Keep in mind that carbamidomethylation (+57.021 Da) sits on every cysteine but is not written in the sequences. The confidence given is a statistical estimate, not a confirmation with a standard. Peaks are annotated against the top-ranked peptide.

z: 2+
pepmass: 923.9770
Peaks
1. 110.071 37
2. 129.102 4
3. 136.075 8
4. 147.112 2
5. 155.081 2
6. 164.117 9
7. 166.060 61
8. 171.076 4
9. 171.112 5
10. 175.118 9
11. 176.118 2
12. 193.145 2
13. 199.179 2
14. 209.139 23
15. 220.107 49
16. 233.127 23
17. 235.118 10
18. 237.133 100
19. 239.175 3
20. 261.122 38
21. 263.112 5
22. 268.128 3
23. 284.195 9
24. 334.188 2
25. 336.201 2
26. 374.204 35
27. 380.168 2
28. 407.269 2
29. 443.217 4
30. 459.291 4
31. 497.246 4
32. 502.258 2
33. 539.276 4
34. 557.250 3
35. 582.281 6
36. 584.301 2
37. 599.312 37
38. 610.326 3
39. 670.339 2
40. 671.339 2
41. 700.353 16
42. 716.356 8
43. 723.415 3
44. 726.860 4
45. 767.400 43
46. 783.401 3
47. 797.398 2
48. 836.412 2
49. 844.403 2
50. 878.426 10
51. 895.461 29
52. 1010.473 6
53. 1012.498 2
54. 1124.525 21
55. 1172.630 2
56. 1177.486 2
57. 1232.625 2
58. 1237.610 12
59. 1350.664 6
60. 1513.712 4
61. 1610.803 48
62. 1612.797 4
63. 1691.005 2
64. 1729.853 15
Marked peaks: b2 (237.133), y14 (1610.803), y7 (767.400), int(PY) (261.122), Imm-H (110.071), y5 (599.312), int(PYL) (374.204), y8 (895.461), a2 (209.139), int(PY-CO) (233.127), y10 (1124.525), y15-H2O (1729.853), y11 (1237.610), int(HP) (235.118), y8-NH3 (878.426), y1 (175.118), int(PYLIND) (716.356), Imm-Y (136.075), y9 (1010.473), y5-NH3 (582.281), b4 (497.246), b5 (610.326), b6 (723.415), b3 (334.188), y6 (670.339), y4 (502.258), y14-NH3^2 (797.398)
Rank 1: VHPYLINDQPAPPTER (near certain, 99%)
PTMs: none
Monoisotopic mass: 1845.9373 Da
Matched intensity: 69%
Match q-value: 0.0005
Precursor neutral mass: 1845.939 Da

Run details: Cleaved with trypsin. Instrument used: Q Exactive. Where isotope peaks gave a fragment's charge, it was converted to its singly charged m/z.